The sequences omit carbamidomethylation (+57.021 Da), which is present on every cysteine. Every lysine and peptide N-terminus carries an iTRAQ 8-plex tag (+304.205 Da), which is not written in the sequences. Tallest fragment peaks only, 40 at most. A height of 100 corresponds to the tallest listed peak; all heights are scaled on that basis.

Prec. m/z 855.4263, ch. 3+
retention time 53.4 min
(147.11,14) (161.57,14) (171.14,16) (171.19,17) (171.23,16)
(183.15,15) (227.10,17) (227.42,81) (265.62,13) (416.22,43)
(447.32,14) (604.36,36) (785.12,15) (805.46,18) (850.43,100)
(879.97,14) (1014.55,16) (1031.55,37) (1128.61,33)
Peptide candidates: {"GLEMDPIDCTPPEYILPGSR": "fairly high"}
PTMs: only the fixed ones
Calculated monoisotopic mass: 2563.2605 Da
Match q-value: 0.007
Observed mass: 2563.257 Da
Order not shown by the fragments: G1-E3, M4-D5, P6-T10, P12-E13, Y14-L16, P17-R20
Labelled peaks:
227.10: internal PE
416.22: y4
447.32: a2
604.36: b3
805.46: y7
850.43: b5
1014.55: y9-17
1031.55: y9
1128.61: y10

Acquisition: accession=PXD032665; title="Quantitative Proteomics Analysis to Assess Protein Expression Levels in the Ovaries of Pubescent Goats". The material is from Capra hircus. Sample details: strain: Anhui white goat; material: ovary; itraq mix: prepubertal and pubertal ovaries. Protease for the digest: trypsin. Spectra were acquired on Q Exactive HF.